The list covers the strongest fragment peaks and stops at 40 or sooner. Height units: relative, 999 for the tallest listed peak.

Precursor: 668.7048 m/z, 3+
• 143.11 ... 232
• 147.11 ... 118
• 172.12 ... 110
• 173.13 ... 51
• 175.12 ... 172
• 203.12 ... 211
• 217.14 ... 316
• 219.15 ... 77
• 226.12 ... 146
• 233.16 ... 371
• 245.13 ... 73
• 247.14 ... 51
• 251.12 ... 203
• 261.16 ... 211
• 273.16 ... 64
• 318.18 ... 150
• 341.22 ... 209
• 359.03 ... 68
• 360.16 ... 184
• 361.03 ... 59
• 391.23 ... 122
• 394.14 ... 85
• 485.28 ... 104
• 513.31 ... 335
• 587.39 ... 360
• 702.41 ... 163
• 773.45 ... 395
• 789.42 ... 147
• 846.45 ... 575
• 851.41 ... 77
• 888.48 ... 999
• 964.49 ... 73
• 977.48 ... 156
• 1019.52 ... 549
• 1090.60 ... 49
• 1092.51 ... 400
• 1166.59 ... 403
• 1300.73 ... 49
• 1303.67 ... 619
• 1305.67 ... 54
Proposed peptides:
1. IFVVNKPEILQC[+57.0215]TAPFK (prob. 90%)
PTMs: carbamidomethylation on C12
Error: +0.6 ppm
Matched intensity: 19%
Cleavages seen: 6 of 16
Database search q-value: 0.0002
Source protein: Sugar nucleotide epimerase related (A0A3Q0KQB7)
Location: 84-100
Measured neutral mass: 2003.093 Da
Peak assignments: 147.11 y1 | 233.16 a2 | 261.16 b2 | 273.16 y5-H2O++ | 391.23 y3 | 851.41 y7 | 964.49 y8 | 1303.67 y11

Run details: The sample comes from Schistosoma mansoni. Sample details: material: esophageal fragment; time: adult, 45 days after mouse infection. The digesting enzyme was trypsin.